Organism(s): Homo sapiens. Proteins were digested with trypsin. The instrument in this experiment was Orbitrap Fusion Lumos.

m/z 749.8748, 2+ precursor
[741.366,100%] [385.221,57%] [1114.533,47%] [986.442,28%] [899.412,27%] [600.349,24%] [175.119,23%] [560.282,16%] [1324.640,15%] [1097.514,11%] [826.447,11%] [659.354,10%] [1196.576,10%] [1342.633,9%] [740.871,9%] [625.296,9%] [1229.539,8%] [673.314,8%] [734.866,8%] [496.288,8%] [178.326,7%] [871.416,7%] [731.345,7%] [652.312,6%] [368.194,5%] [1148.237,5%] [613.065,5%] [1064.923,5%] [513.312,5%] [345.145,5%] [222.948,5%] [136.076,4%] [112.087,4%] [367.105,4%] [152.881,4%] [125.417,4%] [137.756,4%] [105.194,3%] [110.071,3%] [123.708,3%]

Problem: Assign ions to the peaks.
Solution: 175.119 (y1) | 513.312 (y4) | 600.349 (y5) | 826.447 (y7) | 1114.533 (y9) | 1342.633 (y11) | 385.221 (b3) | 673.314 (b5) | 899.412 (b7) | 986.442 (b8) | 1196.576 (b10) | 1324.640 (b11) | 496.288 (y4-NH3) | 1097.514 (y9-NH3) | 368.194 (b3-NH3) | 871.416 (a7) | 740.871 (precursor-H2O++) | 741.366 (precursor-NH3++) | 112.087 (imm R-NH3)

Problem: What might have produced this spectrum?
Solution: RLDQC(+57.02)PESPLQR (confidence 0.99)

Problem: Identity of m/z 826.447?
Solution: The peak at m/z 826.447 belongs to y7, i.e. the last 7 residues (PESPLQR), charge 1+.